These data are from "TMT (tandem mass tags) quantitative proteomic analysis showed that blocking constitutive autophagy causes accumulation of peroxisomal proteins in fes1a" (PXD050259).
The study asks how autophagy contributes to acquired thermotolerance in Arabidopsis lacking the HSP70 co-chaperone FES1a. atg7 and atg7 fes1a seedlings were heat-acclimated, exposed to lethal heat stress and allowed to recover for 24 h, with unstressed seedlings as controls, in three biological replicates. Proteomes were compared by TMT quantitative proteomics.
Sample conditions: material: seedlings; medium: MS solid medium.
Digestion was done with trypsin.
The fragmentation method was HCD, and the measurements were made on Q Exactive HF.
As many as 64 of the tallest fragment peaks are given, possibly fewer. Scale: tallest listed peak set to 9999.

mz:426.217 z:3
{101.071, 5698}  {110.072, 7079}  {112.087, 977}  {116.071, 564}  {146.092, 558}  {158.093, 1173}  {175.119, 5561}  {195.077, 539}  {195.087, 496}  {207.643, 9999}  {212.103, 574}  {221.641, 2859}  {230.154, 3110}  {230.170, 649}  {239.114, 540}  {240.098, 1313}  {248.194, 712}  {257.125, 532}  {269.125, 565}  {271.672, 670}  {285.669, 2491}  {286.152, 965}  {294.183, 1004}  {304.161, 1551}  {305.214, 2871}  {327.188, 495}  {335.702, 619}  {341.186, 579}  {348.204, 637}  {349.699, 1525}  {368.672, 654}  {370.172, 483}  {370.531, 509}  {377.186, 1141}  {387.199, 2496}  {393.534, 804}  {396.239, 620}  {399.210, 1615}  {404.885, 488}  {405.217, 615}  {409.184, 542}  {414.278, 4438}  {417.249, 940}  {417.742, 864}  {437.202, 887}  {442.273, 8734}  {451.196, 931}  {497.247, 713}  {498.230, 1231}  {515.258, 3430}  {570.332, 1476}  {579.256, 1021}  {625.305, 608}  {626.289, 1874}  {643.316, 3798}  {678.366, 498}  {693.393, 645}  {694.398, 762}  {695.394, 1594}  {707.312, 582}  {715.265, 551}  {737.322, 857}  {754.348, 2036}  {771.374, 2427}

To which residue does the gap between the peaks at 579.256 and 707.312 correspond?
The residue matching the gap of 128.056 is glutamine (Q), residue mass 128.059.

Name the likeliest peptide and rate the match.
1. [TMTpro]-HQQQM[Oxidation]ER (confidence 99%)

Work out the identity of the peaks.
442.273 b1 | 110.072 immonium H | 101.071 immonium Q | 175.119 y1 | 414.278 a1 | 643.316 y5-CH4SO | 515.258 y4-CH4SO | 305.214 cleaved tag | 221.641 b1^2 | 387.199 y3-CH4SO | 285.669 b2^2 | 771.374 y6-CH4SO | 304.161 y2 | 349.699 b3^2 | 570.332 b2 | 158.093 y1-NH3 | 579.256 y4 | 112.087 immonium R-NH3 | 286.152 y2-H2O | 451.196 y3 | 405.217 b4-NH3^2 | 707.312 y5 | 341.186 b3-NH3^2 | 409.184 y6-H2O^2 | 404.885 parent-CH4SO^3

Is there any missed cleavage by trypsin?
No missed cleavages.